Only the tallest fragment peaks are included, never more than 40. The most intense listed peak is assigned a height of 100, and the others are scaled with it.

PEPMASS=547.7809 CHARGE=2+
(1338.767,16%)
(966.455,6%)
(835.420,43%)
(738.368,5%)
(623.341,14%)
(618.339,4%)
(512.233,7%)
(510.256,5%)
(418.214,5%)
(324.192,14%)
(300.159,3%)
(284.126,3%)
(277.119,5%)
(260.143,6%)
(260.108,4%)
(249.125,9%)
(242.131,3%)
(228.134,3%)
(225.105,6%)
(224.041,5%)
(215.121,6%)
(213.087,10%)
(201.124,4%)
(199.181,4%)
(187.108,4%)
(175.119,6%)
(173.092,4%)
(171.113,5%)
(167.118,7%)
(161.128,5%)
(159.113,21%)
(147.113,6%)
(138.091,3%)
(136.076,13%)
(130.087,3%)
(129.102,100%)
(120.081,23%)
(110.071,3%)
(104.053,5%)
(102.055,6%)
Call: no reliable match

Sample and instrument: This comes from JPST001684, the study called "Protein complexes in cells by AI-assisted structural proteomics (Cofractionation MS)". The sample comes from Bacillus subtilis subsp. subtilis str. 168. Sample conditions: strain: 168. Digestion of the proteins employed trypsin. Measurements were performed with Q Exactive as the instrument.